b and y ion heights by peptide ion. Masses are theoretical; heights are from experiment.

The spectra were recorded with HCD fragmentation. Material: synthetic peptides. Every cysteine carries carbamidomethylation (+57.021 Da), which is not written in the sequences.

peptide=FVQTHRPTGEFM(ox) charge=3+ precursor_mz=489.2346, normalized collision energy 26
166.053	68	y1
247.144	16	b2
313.122	18	y2
375.203	5	b3
385.209	4	b6^2+
484.259	3	b8^2+
512.770	5	b9^2+
546.251	3	y9^2+
577.291	95	b10^2+
610.280	10	y10^2+
650.825	100	b11^2+
659.814	5	y11^2+
697.286	2	y6
769.410	3	b6
1153.575	3	b10

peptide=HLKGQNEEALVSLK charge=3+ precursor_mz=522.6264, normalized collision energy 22
147.113	50	y1
251.150	25	b2
347.229	50	y3
404.209	75	b7^2+
446.297	50	y4
468.730	75	b8^2+
504.249	75	b9^2+
559.381	50	y5
560.791	50	b10^2+
610.325	25	b11^2+
630.419	100	y6
658.364	50	y12^2+
714.906	75	y13^2+
759.461	75	y7

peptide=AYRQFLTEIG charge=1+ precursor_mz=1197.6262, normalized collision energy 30
235.108	11	b2
391.209	53	b3
519.267	14	b4
666.336	10	b5
963.526	10	y8
1009.510	100	b8
1122.594	29	b9

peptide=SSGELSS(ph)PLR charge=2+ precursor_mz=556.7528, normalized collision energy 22
175.071	37	b2
175.119	14	y1
232.093	3	b3
288.203	16	y2
361.135	53	b4
376.689	8	y6^2+
385.256	25	y3
469.721	36	y8^2+
474.219	34	b5
513.237	17	y9^2+
552.254	34	y4
561.251	8	b6
639.286	100	y5
728.250	3	b7
752.370	85	y6
881.413	13	y7
938.434	70	y8

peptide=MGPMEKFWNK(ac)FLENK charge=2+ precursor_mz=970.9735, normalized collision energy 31
147.113	8	y1
189.069	7	b2
261.156	100	y2
286.122	51	b3
390.198	39	y3
503.282	41	y4
546.205	32	b5
646.302	29	b10^2+
650.351	45	y5
674.300	13	b6
820.456	15	y6
821.368	39	b7
876.943	50	y13^2+
905.453	37	y14^2+
934.499	38	y7
1007.448	28	b8
1120.579	59	y8
1267.647	57	y9
1291.596	25	b10
1395.742	38	y10

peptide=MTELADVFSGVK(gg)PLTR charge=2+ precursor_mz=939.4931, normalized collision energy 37
175.119	14	y1
233.095	13	b2
276.167	5	y2
362.138	29	b3
389.251	3	y3
475.222	5	b4
486.303	47	y4
546.259	4	b5
661.286	8	b6
728.441	20	y5
827.510	4	y6
884.531	34	y7
971.563	65	y8
1118.632	100	y9
1217.700	39	y10
1332.727	50	y11
1403.764	37	y12
1516.848	8	y13

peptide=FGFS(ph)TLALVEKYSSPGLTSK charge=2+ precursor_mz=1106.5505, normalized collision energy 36
147.113	8	y1
205.097	8	b2
234.145	18	y2
335.193	28	y3
352.166	8	b3
505.298	7	y5
602.351	100	y6
689.383	30	y7
776.415	23	y8
939.478	29	y9
1067.573	25	y10
1196.616	37	y11
1295.684	29	y12
1408.768	19	y13
1479.805	18	y14